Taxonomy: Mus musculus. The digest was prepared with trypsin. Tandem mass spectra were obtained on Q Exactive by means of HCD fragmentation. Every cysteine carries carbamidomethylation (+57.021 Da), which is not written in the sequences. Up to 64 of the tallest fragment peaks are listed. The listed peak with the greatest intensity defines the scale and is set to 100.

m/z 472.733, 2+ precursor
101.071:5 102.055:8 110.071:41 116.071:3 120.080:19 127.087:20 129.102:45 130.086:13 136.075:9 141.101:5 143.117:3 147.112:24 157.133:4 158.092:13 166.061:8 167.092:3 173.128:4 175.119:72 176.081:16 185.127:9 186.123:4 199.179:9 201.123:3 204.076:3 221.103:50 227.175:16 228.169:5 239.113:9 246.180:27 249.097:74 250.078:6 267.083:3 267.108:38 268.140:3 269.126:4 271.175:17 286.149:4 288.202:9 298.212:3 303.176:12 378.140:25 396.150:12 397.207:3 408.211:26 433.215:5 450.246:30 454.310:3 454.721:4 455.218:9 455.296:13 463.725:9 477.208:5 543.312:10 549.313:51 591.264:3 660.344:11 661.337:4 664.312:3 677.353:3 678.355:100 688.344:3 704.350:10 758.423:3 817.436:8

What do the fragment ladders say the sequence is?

Taking the precursor at m/z 472.733 with its charge of 2+, we get a neutral mass of 943.451 Da.

y ladder, starting at 19.018 for water plus a proton, read from the C-terminus:
y1 175.119: +156.101 = R
y2 303.176: +128.057 = Q
y3 450.246: +147.070 = F
y4 549.313: +99.067 = V
y5 678.355: +129.042 = E
Remainder from the last y ion to MH+: 266.10 = a gap (could be E + H, in either order)

b ions: N-terminus first, starting mass one proton (1.007):
b2 267.108: +266.101 = a gap (could be E + H, in either order)
b3 396.150: +129.042 = E

Combined: [gap 266.101]EVFQR. These steps give only the mass of each gap.

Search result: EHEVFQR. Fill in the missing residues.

The gap of 266.101 is EH, calculated 266.102.
Total: 943.451 Da calculated, 943.451 Da from the precursor.

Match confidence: confident
Ions assigned:
| m/z | ion |
|---|---|
| 101.07 | immonium Q |
| 102.06 | a1 |
| 110.07 | immonium H |
| 120.08 | immonium F |
| 158.09 | y1-NH3 |
| 175.12 | y1 |
| 239.11 | a2 |
| 249.10 | b2-H2O |
| 267.11 | b2 |
| 286.15 | y2-NH3 |
| 303.18 | y2 |
| 378.14 | b3-H2O |
| 396.15 | b3 |
| 408.21 | y6++ |
| 433.22 | y3-NH3 |
| 450.25 | y3 |
| 463.73 | prec-H2O++ |
| 477.21 | b4-H2O |
| 549.31 | y4 |
| 660.34 | y5-H2O |
| 678.36 | y5 |